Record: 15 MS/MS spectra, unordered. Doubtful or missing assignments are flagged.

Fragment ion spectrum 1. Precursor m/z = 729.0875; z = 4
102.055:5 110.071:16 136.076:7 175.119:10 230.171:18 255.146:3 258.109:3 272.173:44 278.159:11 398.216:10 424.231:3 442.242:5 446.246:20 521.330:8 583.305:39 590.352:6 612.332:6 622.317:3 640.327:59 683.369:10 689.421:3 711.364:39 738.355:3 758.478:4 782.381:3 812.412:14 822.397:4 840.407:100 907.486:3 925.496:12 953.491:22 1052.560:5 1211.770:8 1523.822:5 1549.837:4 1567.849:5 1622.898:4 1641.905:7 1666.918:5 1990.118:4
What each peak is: {"175.119": "y1 +R", "272.173": "y2 +P", "446.246": "b2 +[TMT6plex]-TD", "583.305": "b3 +H", "640.327": "b4 +G", "711.364": "b5 +A", "840.407": "b6 +E", "953.491": "b7 +I", "1052.560": "b8 +V", "255.146": "y2-NH3", "442.242": "y4-H3PO4", "622.317": "b4-H2O", "822.397": "b6-H2O", "1641.905": "b11-H3PO4", "612.332": "a4", "683.369": "a5", "812.412": "a6", "925.496": "a7", "258.109": "GAE internal", "521.330": "YK[TMT6plex] internal", "102.055": "imm. E", "110.071": "imm. H", "136.076": "imm. Y", "230.171": "whole tag"}
Best hit: [TMT6plex]-TDHGAEIVYK[TMT6plex]S[Phospho]PVVS[Phospho]GDTS[Phospho]PR
Certainty: strong, 85%
Other contenders: [TMT6plex]-TDHGAEIVY[Phospho]K[TMT6plex]S[Phospho]PVVSGDTS[Phospho]PR (very weak, 5%)
The doubt is over which residue is modified.
Modified residues: a TMT 6/10/11-plex tag on the N-terminus, a TMT 6/10/11-plex tag on K10, phosphorylation on S11, phosphorylation on S15 and phosphorylation on S19
Precursor mass error: +1.5 ppm
Intensity explained: 85%
Taxon: Homo sapiens

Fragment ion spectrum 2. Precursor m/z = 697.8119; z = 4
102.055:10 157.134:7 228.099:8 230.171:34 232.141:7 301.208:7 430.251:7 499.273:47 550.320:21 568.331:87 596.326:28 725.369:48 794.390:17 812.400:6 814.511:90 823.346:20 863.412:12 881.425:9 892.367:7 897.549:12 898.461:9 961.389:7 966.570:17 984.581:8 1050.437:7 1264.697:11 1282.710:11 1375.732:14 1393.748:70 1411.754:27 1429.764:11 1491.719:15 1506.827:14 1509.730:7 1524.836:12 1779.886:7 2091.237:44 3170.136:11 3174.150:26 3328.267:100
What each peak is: {"232.141": "y2 +GR", "814.511": "y5 +PQK[TMT6plex]", "301.208": "b1 +[TMT6plex]-A", "430.251": "b2 +E", "823.346": "b5 +S[Phospho]PE", "897.549": "y6-H3PO4", "984.581": "y7-H3PO4", "1429.764": "y11-H3PO4", "1509.730": "y11-H2O", "499.273": "b3-H3PO4", "596.326": "b4-H3PO4", "725.369": "b5-H3PO4", "812.400": "b6-H3PO4", "892.367": "b6-H2O", "1050.437": "b8-H3PO4", "102.055": "imm. E", "230.171": "whole tag"}
Best hit: [TMT6plex]-AES[Phospho]PESS[Phospho]AIESTQST[Phospho]PQK[TMT6plex]GR
Certainty: moderate, 70%
Other contenders: [TMT6plex]-AES[Phospho]PESSAIES[Phospho]TQST[Phospho]PQK[TMT6plex]GR (very weak, 15%); [TMT6plex]-AES[Phospho]PESSAIEST[Phospho]QST[Phospho]PQK[TMT6plex]GR (very weak, 5%)
The doubt is over which residue is modified.
Taxon: Homo sapiens

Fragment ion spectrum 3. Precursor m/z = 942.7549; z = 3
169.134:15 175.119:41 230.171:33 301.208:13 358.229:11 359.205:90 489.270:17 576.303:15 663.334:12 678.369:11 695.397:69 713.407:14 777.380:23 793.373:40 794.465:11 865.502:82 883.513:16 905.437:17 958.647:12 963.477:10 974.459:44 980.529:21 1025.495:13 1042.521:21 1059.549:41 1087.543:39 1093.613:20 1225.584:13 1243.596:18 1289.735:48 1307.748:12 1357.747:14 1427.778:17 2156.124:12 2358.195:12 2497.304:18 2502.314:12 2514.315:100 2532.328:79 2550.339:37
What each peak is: {"175.119": "y1 +R", "359.205": "y3 +PS", "793.373": "y6 +PRT[Phospho]", "963.477": "y8 +AV", "301.208": "b1 +[TMT6plex]-A", "358.229": "b2 +G", "489.270": "b3 +M", "576.303": "b4 +S", "663.334": "b5 +S", "777.380": "b6 +N", "905.437": "b7 +Q", "695.397": "y6-H3PO4", "794.465": "y7-H3PO4", "865.502": "y8-H3PO4", "980.529": "y9-H3PO4", "1093.613": "y10-H3PO4", "1289.735": "y12-H3PO4", "974.459": "b8-H3PO4", "1087.543": "b9-H3PO4", "230.171": "whole tag"}
Best hit: [TMT6plex]-AGMSSNQS[Phospho]ISS[Phospho]PVLDAVPRT[Phospho]PSR
Certainty: weak, 60%
Other contenders: [TMT6plex]-AGMSSNQSIS[Phospho]S[Phospho]PVLDAVPRT[Phospho]PSR (very weak, 30%); [TMT6plex]-AGMSSNQS[Phospho]IS[Phospho]SPVLDAVPRT[Phospho]PSR (very weak, 5%)
The doubt is over which residue is modified.
Taxon: Homo sapiens

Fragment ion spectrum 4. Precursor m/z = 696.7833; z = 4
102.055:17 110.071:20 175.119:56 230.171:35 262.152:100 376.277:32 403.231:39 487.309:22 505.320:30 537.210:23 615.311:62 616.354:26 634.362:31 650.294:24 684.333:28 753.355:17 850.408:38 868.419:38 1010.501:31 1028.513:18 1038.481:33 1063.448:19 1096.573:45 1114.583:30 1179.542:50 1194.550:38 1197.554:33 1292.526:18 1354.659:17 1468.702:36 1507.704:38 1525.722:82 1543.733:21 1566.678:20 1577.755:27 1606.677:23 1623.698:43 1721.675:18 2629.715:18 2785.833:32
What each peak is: {"175.119": "y1 +R", "403.231": "y3 +LD", "615.311": "y5 +PD", "1063.448": "y9", "1010.501": "b6", "1292.526": "b8 +S[Phospho]D", "1721.675": "b12", "684.333": "y6-H3PO4", "868.419": "y8-H3PO4", "1194.550": "b8-H3PO4", "1566.678": "b11-H3PO4", "1623.698": "b12-H3PO4", "102.055": "imm. E", "230.171": "whole tag"}
Best hit: [TMT6plex]-RTEARS[Phospho]S[Phospho]DEENGPPSS[Phospho]PDLDR
Certainty: weak, 45%
Other contenders: [TMT6plex]-RT[Phospho]EARS[Phospho]SDEENGPPSS[Phospho]PDLDR (very weak, 20%); [TMT6plex]-RT[Phospho]EARSS[Phospho]DEENGPPSS[Phospho]PDLDR (very weak, 15%); none of these (very weak, 20%)
The doubt is over which residue is modified.
Taxon: Homo sapiens

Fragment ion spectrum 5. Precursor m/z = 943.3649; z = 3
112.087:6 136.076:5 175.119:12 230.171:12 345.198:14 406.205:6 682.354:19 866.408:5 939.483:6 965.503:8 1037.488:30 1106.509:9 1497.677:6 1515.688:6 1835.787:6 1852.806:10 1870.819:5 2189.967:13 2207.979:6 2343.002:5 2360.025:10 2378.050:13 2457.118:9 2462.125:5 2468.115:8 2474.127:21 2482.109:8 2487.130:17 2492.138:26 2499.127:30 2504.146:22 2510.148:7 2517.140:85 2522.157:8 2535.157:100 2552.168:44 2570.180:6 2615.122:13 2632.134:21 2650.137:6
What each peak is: {"175.119": "y1 +R", "406.205": "y4 +SSG", "682.354": "y6 +LY", "345.198": "b1 +[TMT6plex]-D", "1037.488": "b8", "866.408": "y8-H3PO4", "1106.509": "b9-H2O", "112.087": "imm. R-NH3", "136.076": "imm. Y", "230.171": "whole tag"}
Best hit: [TMT6plex]-DGYGGSRDSYS[Phospho]SS[Phospho]RS[Phospho]DLYSSGR
Certainty: very weak, 15%
Other contenders: [TMT6plex]-DGYGGSRDSYS[Phospho]S[Phospho]SRS[Phospho]DLYSSGR (very weak, 15%); [TMT6plex]-DGYGGSRDSYSS[Phospho]S[Phospho]RS[Phospho]DLYSSGR (very weak, 15%); [TMT6plex]-DGYGGSRDS[Phospho]YS[Phospho]SS[Phospho]RSDLYSSGR (very weak, 10%); none of these (weak, 45%)
The doubt is over which residue is modified.

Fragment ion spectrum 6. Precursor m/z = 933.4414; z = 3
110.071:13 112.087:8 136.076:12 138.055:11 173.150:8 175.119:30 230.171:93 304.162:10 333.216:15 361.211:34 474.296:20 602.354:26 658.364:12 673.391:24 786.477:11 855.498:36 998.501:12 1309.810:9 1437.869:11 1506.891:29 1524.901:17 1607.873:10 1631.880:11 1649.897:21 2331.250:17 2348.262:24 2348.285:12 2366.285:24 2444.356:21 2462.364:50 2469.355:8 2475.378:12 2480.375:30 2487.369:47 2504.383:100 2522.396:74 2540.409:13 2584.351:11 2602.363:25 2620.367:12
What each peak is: {"175.119": "y1 +R", "304.162": "y2 +E", "658.364": "y5 +PTR", "361.211": "b1 +[TMT6plex]-M", "474.296": "b2 +L", "602.354": "b3 +Q", "673.391": "b4 +A", "786.477": "b5 +I", "998.501": "y9-H3PO4", "855.498": "b6-H3PO4", "1309.810": "b8-H3PO4", "1437.869": "b9-H3PO4", "333.216": "a1", "112.087": "imm. R-NH3", "230.171": "whole tag"}
Best hit: [TMT6plex]-MLQAIS[Phospho]PK[TMT6plex]QS[Phospho]PSSS[Phospho]PTRER
Certainty: weak, 55%
Other contenders: [TMT6plex]-MLQAIS[Phospho]PK[TMT6plex]QS[Phospho]PS[Phospho]SSPTRER (very weak, 15%); [TMT6plex]-MLQAIS[Phospho]PK[TMT6plex]QS[Phospho]PSS[Phospho]SPTRER (very weak, 15%); [TMT6plex]-MLQAIS[Phospho]PK[TMT6plex]QSPSS[Phospho]S[Phospho]PTRER (very weak, 5%)
The doubt is over which residue is modified.
Taxon: Homo sapiens

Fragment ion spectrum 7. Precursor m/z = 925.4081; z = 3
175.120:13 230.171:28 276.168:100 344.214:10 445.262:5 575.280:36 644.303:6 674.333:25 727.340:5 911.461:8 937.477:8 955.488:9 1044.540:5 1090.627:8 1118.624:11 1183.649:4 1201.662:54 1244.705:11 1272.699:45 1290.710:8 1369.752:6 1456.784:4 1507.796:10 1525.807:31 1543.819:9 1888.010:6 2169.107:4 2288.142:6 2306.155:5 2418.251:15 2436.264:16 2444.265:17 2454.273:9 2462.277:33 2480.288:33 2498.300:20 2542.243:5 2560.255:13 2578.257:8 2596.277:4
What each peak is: {"175.120": "y1 +R", "276.168": "y2 +T", "575.280": "y5 +PSD", "344.214": "b1 +[TMT6plex]-N", "445.262": "b2 +T", "674.333": "b5 +GGD", "1118.624": "b7 +SK[TMT6plex]", "1290.710": "b9 +TA", "644.303": "y6-H3PO4", "955.488": "y9-H3PO4", "1201.662": "b8-H2O", "1272.699": "b9-H2O", "1369.752": "b10-H2O", "1456.784": "b11-H3PO4", "1090.627": "a7", "230.171": "whole tag"}
Best hit: [TMT6plex]-NTGGDSK[TMT6plex]TAPS[Phospho]S[Phospho]PLTS[Phospho]PSDTR
Certainty: moderate, 75%
Other contenders: [TMT6plex]-NTGGDSK[TMT6plex]T[Phospho]APSS[Phospho]PLTS[Phospho]PSDTR (very weak, 5%); [TMT6plex]-NTGGDSK[TMT6plex]TAPSS[Phospho]PLT[Phospho]S[Phospho]PSDTR (very weak, 5%)
The doubt is over which residue is modified.
Taxon: Homo sapiens

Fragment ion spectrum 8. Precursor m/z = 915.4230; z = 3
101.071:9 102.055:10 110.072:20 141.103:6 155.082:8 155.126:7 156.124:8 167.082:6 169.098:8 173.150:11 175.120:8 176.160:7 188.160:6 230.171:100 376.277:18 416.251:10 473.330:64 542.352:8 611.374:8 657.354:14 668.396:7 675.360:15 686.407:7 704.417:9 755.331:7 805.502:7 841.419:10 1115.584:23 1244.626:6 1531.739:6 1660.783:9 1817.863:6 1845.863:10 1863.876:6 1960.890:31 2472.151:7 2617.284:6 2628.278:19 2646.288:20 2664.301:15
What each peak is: {"376.277": "y1 +K[TMT6plex]", "473.330": "y2 +P", "416.251": "b1 +[TMT6plex]-W", "1115.584": "b8", "1244.626": "b9 +E", "1531.739": "b12 +ASE", "1660.783": "b13 +E", "1845.863": "b15 +GQ", "1960.890": "b16 +N[Deamidated]", "542.352": "y3-H2O", "686.407": "y5-H3PO4", "1817.863": "a15", "101.071": "imm. Q", "102.055": "imm. E", "230.171": "whole tag"}
Best hit: [TMT6plex]-WLNSGRGDEASEEGQN[Deamidated]GS[Phospho]SPK[TMT6plex]
Certainty: strong, 90%
Other contenders: none in contention
Modified residues: a TMT 6/10/11-plex tag on the N-terminus, deamidation on N16, phosphorylation on S18 and a TMT 6/10/11-plex tag on K21
Precursor mass error: -0.7 ppm
Intensity explained: 56%
Taxon: Homo sapiens

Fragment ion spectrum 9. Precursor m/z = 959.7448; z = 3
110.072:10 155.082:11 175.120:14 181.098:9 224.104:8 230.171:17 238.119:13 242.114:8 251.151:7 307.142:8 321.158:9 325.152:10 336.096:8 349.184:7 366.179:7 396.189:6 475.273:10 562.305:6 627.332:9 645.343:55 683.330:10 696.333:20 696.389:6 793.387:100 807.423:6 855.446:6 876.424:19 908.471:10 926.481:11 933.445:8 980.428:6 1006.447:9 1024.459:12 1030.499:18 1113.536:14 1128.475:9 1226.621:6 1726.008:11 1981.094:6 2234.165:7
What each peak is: {"175.120": "y1 +R", "349.184": "y3 +SS", "696.333": "y6 +PSY", "793.387": "y7 +P", "1128.475": "y10 +PGT[Phospho]", "475.273": "b3 +[TMT6plex]-SGT", "562.305": "b4 +S", "876.424": "y8-H3PO4", "933.445": "y9-H3PO4", "1030.499": "y10-H3PO4", "645.343": "b5-H3PO4", "1024.459": "b8-H3PO4", "155.082": "PG internal", "224.104": "PGS-H2O internal", "242.114": "PGS internal", "336.096": "T[Phospho]PG internal", "230.171": "whole tag"}
Best hit: [TMT6plex]-SGTST[Phospho]PTT[Phospho]PGSTAITPGT[Phospho]PPSYSSR
Certainty: moderate, 70%
Other contenders: [TMT6plex]-SGTST[Phospho]PT[Phospho]TPGSTAITPGT[Phospho]PPSYSSR (very weak, 15%); none of these (very weak, 15%)
The doubt is over which residue is modified.
Taxon: Homo sapiens

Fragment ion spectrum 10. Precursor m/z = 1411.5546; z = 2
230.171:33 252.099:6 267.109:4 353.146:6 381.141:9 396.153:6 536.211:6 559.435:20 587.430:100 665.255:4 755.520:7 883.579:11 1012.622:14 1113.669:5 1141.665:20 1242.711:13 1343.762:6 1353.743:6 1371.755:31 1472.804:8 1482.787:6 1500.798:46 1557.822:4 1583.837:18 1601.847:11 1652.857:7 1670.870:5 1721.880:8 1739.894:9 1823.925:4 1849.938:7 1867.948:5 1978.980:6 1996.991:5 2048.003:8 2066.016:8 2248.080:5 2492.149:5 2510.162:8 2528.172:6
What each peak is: {"587.430": "b1 +[TMT6plex]-K[TMT6plex]", "755.520": "b3 +PA", "883.579": "b4 +Q", "1012.622": "b5 +E", "1141.665": "b6 +E", "1242.711": "b7 +T", "1371.755": "b8 +E", "1500.798": "b9 +E", "1601.847": "b10 +T", "1353.743": "b8-H2O", "1482.787": "b9-H2O", "1583.837": "b10-H2O", "1670.870": "b11-H3PO4", "559.435": "a1", "1113.669": "a6", "1343.762": "a8", "1472.804": "a9", "230.171": "whole tag"}
Best hit: [TMT6plex]-K[TMT6plex]PAQEETEETS[Phospho]S[Phospho]QES[Phospho]AEED
Certainty: strong, 90%
Other contenders: none in contention
Modified residues: a TMT 6/10/11-plex tag on the N-terminus, a TMT 6/10/11-plex tag on K1, phosphorylation on S11, phosphorylation on S12 and phosphorylation on S15
Precursor mass error: +1.3 ppm
Intensity explained: 73%
Taxon: Homo sapiens

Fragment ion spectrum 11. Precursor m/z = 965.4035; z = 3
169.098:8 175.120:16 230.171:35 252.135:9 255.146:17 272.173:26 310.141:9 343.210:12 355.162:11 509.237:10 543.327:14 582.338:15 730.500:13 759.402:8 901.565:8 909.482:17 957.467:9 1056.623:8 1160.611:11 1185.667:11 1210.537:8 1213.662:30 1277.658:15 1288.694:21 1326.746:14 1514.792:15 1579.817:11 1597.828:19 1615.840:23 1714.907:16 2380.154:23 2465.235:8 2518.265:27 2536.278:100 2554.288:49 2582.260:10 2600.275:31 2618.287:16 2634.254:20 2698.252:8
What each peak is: {"175.120": "y1 +R", "272.173": "y2 +P", "343.210": "y3 +A", "543.327": "y5 +SL", "759.402": "y7 +SE", "1277.658": "b8", "255.146": "y2-NH3", "957.467": "y9-H3PO4", "1213.662": "b8-CH4SO", "1326.746": "b9-CH4SO", "230.171": "whole tag"}
Best hit: [TMT6plex]-GGGK[TMT6plex]M[Oxidation]NEEIS[Phospho]S[Phospho]DS[Phospho]ESESLAPR
Certainty: strong, 85%
Other contenders: none of these (very weak, 15%)
Modified residues: a TMT 6/10/11-plex tag on the N-terminus, a TMT 6/10/11-plex tag on K4, oxidation on M5, phosphorylation on S10, phosphorylation on S11 and phosphorylation on S13
Precursor mass error: -0.3 ppm
Intensity explained: 27%
Taxon: Homo sapiens

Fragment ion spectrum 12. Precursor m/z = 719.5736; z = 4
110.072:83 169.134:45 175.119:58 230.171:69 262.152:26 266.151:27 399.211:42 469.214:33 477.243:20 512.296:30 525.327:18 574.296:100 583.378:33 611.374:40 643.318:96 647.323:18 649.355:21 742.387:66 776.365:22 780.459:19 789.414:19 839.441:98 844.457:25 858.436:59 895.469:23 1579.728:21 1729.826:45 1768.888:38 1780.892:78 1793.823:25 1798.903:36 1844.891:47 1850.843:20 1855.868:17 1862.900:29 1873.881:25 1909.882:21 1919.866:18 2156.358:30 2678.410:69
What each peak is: {"175.119": "y1 +R", "477.243": "y4 +STN", "574.296": "y5 +P", "469.214": "y8(2+) +PVS[Phospho]", "647.323": "b5", "776.365": "b6 +E", "1579.728": "b14", "1793.823": "b16 +VD", "1850.843": "b17 +G", "643.318": "y6-H3PO4", "742.387": "y7-H3PO4", "839.441": "y8-H3PO4", "1729.826": "b16-CH4SO", "1873.881": "b18-CH4SO", "1919.866": "b18-H2O", "230.171": "whole tag"}
Best hit: [TMT6plex]-ASSDGEGTM[Oxidation]SRPASVDGSPVS[Phospho]PSTNR as its M+1 isotope
Certainty: strong, 85%
Other contenders: none of these (very weak, 15%)
Modified residues: a TMT 6/10/11-plex tag on the N-terminus, oxidation on M9 and phosphorylation on S21
Intensity explained: 45%
Taxon: Homo sapiens

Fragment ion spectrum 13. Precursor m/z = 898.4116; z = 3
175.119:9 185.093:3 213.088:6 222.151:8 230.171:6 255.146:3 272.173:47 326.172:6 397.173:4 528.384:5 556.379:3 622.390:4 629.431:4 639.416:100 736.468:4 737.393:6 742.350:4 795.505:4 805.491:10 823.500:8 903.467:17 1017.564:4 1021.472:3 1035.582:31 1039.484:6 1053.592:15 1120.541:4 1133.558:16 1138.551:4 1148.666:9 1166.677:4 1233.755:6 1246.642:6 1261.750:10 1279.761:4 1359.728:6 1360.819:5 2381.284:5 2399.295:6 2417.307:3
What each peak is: {"175.119": "y1 +R", "272.173": "y2 +P", "222.151": "b2(2+) +[TMT6plex]-GR", "556.379": "b3 +L", "737.393": "b4 +T[Phospho]", "1133.558": "b8", "1246.642": "b9 +I", "1359.728": "b10 +I", "255.146": "y2-NH3", "742.350": "y7-H3PO4", "639.416": "b4-H3PO4", "736.468": "b5-H3PO4", "823.500": "b6-H3PO4", "903.467": "b6-H2O", "1035.582": "b8-H3PO4", "1148.666": "b9-H3PO4", "1261.750": "b10-H3PO4", "1360.819": "b11-H3PO4", "528.384": "a3", "185.093": "PS internal", "213.088": "PD internal", "326.172": "PDI internal", "397.173": "PSPD internal", "230.171": "whole tag"}
Best hit: [TMT6plex]-GRLT[Phospho]PSPDIIVLS[Phospho]DNEASS[Phospho]PR
Certainty: strong, 90%
Other contenders: none in contention
Modified residues: a TMT 6/10/11-plex tag on the N-terminus, phosphorylation on T4, phosphorylation on S13 and phosphorylation on S19
Precursor mass error: +0.6 ppm
Intensity explained: 79%
Taxon: Homo sapiens

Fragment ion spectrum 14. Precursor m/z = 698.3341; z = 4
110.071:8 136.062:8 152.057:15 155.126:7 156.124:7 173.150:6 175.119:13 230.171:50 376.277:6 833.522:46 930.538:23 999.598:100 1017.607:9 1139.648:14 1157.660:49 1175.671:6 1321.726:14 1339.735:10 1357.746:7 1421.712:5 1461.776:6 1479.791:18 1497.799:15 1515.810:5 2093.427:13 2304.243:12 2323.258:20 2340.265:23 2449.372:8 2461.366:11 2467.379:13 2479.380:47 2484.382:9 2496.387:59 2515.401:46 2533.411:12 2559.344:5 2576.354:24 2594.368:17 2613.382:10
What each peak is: {"175.119": "y1 +R", "833.522": "y5", "1175.671": "b7", "999.598": "y7-H3PO4", "1157.660": "b7-H2O", "1421.712": "b9-H2O", "230.171": "whole tag"}
Best hit: [TMT6plex]-GEIK[TMT6plex]DSSPS[Phospho]SS[Phospho]PS[Phospho]PK[TMT6plex]GFR
Certainty: very weak, 15%
Other contenders: [TMT6plex]-GEIK[TMT6plex]DSSPSS[Phospho]S[Phospho]PS[Phospho]PK[TMT6plex]GFR (very weak, 15%); [TMT6plex]-GEIK[TMT6plex]DSS[Phospho]PSSS[Phospho]PS[Phospho]PK[TMT6plex]GFR (very weak, 10%); none of these (weak, 60%)
The doubt is over which residue is modified.

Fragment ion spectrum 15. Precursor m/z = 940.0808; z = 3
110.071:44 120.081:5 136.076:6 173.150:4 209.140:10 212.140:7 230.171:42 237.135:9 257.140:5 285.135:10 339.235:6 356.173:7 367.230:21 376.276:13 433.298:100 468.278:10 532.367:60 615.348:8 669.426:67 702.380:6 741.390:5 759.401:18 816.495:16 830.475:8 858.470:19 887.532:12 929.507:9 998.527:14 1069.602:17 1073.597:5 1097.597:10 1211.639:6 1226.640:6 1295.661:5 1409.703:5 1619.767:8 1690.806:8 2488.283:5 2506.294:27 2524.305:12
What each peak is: {"376.276": "y1 +K[TMT6plex]", "433.298": "y2 +G", "532.367": "y3 +V", "669.426": "y4 +H", "816.495": "y5 +F", "887.532": "y6 +A", "1073.597": "y8 +GE", "367.230": "b1 +[TMT6plex]-H", "468.278": "b2 +T", "615.348": "b3 +F", "702.380": "b4 +S", "759.401": "b5 +G", "858.470": "b6 +V", "929.507": "b7 +A", "741.390": "b5-H2O", "998.527": "b8-H3PO4", "1097.597": "b9-H3PO4", "1226.640": "b10-H3PO4", "339.235": "a1", "830.475": "a6", "209.140": "HV-CO internal", "237.135": "HV internal", "257.140": "FH-CO internal", "285.135": "FH internal", "356.173": "AFH internal", "110.071": "imm. H", "120.081": "imm. F", "230.171": "whole tag"}
Best hit: [TMT6plex]-HTFSGVAS[Phospho]VES[Phospho]SS[Phospho]GEAFHVGK[TMT6plex]
Certainty: very weak, 30%
Other contenders: [TMT6plex]-HTFSGVAS[Phospho]VESS[Phospho]S[Phospho]GEAFHVGK[TMT6plex] (very weak, 25%); [TMT6plex]-HTFSGVAS[Phospho]VES[Phospho]S[Phospho]SGEAFHVGK[TMT6plex] (very weak, 25%); [TMT6plex]-HTFSGVASVES[Phospho]S[Phospho]S[Phospho]GEAFHVGK[TMT6plex] (very weak, 15%)
The doubt is over which residue is modified.
Taxon: Bos taurus

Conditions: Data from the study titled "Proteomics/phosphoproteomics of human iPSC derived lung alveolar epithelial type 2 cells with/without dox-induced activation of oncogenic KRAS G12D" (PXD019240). Sampled organism(s): Homo sapiens. The sample was digested using trypsin. Acquisition was done on Q Exactive HF-X. Charge deconvolution was applied to those fragments whose charge was readable.